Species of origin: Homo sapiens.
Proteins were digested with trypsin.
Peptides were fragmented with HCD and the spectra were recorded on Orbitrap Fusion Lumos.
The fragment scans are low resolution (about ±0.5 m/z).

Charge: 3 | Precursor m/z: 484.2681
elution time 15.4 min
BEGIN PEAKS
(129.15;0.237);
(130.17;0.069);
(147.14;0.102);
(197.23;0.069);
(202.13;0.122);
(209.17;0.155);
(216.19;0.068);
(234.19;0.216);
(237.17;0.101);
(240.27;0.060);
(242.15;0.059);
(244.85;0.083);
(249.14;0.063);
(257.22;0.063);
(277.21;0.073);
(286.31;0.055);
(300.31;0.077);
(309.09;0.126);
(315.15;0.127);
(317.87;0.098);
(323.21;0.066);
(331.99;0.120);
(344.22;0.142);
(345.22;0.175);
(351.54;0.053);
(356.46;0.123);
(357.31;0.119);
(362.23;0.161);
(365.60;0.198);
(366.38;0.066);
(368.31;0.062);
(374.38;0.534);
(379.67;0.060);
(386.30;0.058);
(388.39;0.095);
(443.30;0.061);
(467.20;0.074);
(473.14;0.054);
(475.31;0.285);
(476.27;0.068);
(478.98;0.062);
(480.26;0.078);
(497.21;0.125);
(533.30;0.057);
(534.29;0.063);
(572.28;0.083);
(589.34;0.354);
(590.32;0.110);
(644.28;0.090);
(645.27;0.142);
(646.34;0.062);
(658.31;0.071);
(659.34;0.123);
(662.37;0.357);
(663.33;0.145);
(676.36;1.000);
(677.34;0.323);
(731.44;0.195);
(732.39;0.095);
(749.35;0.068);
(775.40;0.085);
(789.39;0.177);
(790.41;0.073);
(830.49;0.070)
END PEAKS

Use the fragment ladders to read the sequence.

Neutral mass 1449.782 Da (precursor m/z 484.2681, 3+).

Take water plus a proton (19.018) as the start and read the y series from the C-terminus:
y1 147.14: +128.12 = K/Q
y2 234.19: +87.05 = S
y3 362.23: +128.04 = K/Q
y4 475.31: +113.08 = L/I
y5 589.34: +114.03 = N
y6 676.36: +87.02 = S
y7 789.39: +113.03 = L/I
Subtracting the last y ion from MH+: 661.40 = a stretch of undetermined residues

b ladder, read from the N-terminal end, beginning with a proton (1.007):
b2 257.22: +256.21 = a mass that would fit K/Q + K/Q
b3 386.30: +129.08 = E
b5 662.37: +276.07 = a gap that may be E + F, or E + M(+15.99), or L/I + Y (this step gives no order)
b6 775.40: +113.03 = L/I

These steps get as far as (256.21 Da)E(276.07 Da)LSNL(K/Q)S(K/Q), leaving the gaps open. L stands for leucine or isoleucine, which have the same mass.

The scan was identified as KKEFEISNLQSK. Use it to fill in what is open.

Gap 256.21 -> KK (256.190)
Gap 276.07 -> FE (276.111)
Its calculated mass is 1449.783 Da, and the precursor gives 1449.782.

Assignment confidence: 0.99
Fragment ions: 147.14 is y1; 234.19 is y2; 362.23 is y3; 475.31 is y4; 589.34 is y5; 676.36 is y6; 789.39 is y7; 257.22 is b2; 386.30 is b3; 662.37 is b5; 331.99 is b5++; 775.40 is b6; 388.39 is b6++; 216.19 is y2-H2O; 344.22 is y3-H2O; 345.22 is y3-NH3; 572.28 is y5-NH3; 659.34 is y6-NH3; 240.27 is b2-NH3; 368.31 is b3-H2O; 129.15 is y1-H2O or b2++; 476.27 is y4 M+1; 590.32 is y5 M+1; 663.33 is b5 M+1; 677.34 is y6 M+1; 790.41 is y7 M+1